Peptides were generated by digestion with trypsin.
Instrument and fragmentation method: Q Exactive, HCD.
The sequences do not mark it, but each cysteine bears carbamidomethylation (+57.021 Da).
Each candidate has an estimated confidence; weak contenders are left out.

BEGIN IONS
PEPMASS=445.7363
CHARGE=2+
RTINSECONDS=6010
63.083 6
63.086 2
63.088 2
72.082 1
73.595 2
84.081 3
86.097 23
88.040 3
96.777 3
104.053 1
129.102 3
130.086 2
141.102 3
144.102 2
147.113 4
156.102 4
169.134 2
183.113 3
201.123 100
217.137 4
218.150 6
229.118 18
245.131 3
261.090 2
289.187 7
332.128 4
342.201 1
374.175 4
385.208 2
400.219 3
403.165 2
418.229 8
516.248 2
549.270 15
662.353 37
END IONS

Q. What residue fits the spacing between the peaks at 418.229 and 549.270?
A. A gap of 131.041 fits methionine (M), residue mass 131.040.

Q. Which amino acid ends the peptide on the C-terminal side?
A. The residue is lysine (K).

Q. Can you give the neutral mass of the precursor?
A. In daltons, 889.458, from (m/z − 1.00728) × 2.

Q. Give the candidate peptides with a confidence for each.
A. DILMEAAK
Confidence: 99%
Could also be: none found

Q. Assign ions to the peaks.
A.
147.11	y1
218.15	y2
289.19	y3
418.23	y4
549.27	y5
662.35	y6
229.12	b2
342.20	b3
129.10	y1-H2O
130.09	y1-NH3
400.22	y4-H2O
88.04	a1
201.12	a2
217.14	internal-LM-CO
245.13	internal-LM
261.09	internal-ME
332.13	internal-MEA
374.18	internal-LME
403.17	internal-MEAA
84.08	immonium K-NH3
86.10	immonium L/I
104.05	immonium M